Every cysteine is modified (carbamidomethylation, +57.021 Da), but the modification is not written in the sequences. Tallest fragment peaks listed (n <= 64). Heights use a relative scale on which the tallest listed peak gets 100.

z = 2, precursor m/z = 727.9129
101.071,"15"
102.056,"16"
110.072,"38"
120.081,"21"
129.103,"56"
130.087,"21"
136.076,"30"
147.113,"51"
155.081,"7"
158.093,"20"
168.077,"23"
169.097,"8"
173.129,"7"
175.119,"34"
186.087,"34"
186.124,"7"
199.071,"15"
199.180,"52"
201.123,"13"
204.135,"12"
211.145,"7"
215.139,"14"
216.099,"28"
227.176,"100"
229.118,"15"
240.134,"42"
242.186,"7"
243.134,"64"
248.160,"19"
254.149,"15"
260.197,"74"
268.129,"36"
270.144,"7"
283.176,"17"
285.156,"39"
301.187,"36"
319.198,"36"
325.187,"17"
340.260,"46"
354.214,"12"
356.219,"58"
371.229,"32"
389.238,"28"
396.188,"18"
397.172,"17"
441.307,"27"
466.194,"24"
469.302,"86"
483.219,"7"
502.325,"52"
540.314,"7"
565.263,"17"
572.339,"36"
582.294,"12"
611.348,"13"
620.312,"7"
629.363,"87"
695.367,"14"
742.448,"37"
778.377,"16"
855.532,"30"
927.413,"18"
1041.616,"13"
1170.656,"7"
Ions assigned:
147.113 → y1
248.160 → y2
319.198 → y3
572.339 → y6
629.363 → y7
742.448 → y8
855.532 → y9
186.087 → b2
285.156 → b3
129.103 → y1-H2O
130.087 → y1-NH3
301.187 → y3-H2O
611.348 → y7-H2O
168.077 → b2-H2O
268.129 → b3-NH3
396.188 → b4-H2O
397.172 → b4-NH3
483.219 → b5-H2O
582.294 → b6-H2O
695.367 → b7-H2O
101.071 → a1
158.093 → a2
254.149 → int(PGV)
325.187 → int(LGPG)
102.056 → immonium E
Peptide call: QGVESVILGPGVATK
Confidence: 99%
Modifications: none
Monoisotopic mass: 1453.8140 Da
Precursor mass error: -1.9 ppm
Intensity explained: 40%
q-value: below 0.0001
Protein: TipA protein (NCU00109, U9W318)
Residues: 283-297
Organism: Neurospora crassa
Neutral mass: 1453.811 Da
Order not shown by the fragments: Q1-G2, E4-V6, P10-V12

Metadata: Taxon: Neurospora crassa. Recorded for this sample: strain: FGSC 2489; genotype: wild type; medium: Vogel's salts, pre-grown on 2% sucrose; treatment: D-galacturonic acid + L-rhamnose; dose: 1 mM each; time: 2 minute. The enzyme used for digestion was trypsin. What were the spectra measured on? Q Exactive.